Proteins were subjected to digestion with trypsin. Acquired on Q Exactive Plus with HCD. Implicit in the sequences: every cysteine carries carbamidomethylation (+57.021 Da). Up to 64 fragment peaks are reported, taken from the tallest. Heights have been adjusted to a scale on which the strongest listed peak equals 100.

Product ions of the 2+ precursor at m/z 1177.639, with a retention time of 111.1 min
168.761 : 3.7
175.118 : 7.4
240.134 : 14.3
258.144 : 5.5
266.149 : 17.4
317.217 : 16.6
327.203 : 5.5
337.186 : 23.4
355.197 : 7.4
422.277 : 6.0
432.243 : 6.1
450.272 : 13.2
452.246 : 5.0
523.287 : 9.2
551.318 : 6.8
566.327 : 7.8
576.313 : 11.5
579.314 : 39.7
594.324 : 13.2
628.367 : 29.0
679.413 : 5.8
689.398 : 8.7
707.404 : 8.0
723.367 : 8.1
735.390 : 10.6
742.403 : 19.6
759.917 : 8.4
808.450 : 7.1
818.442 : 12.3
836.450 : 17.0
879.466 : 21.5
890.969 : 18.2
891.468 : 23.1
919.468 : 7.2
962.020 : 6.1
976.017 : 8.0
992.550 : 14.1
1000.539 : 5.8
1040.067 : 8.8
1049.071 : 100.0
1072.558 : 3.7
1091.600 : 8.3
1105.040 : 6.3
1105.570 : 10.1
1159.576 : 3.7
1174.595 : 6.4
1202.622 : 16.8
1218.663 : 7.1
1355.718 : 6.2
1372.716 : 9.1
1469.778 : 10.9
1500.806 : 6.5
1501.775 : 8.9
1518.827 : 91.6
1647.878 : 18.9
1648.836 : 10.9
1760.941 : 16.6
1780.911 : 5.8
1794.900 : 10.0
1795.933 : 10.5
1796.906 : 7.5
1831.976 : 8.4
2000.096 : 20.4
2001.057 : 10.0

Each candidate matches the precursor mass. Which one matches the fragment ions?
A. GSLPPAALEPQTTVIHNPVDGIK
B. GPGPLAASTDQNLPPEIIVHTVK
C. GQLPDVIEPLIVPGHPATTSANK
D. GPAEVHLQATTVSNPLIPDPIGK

Best fit: A
Tally of matched b and y ions: 22 for A, 0 for B, 0 for C and 3 for D.

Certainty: 99%
Peak identities: b3-H2O 240.134, b3 258.144, int PPA 266.149, y3 317.217, a4 327.203, b4-H2O 337.186, b4 355.197, y4 432.243, int PPAAL 450.272, b5 452.246, b6 523.287, a7 566.327, b7-H2O 576.313, int PPAALE 579.314, b7 594.324, y6 628.367, a8 679.413, b8-H2O 689.398, b8 707.404, y7 742.403, y14++ 759.917, a9 808.450, b9-H2O 818.442, b9 836.450, y8 879.466, b19++ 962.020, y9 992.550, y19++ 1000.539, y20-H2O++ 1040.067, y20++ 1049.071, y14-H2O 1500.806, y14 1518.827, y15 1647.878, y16 1760.941, y17 1831.976, y19 2000.096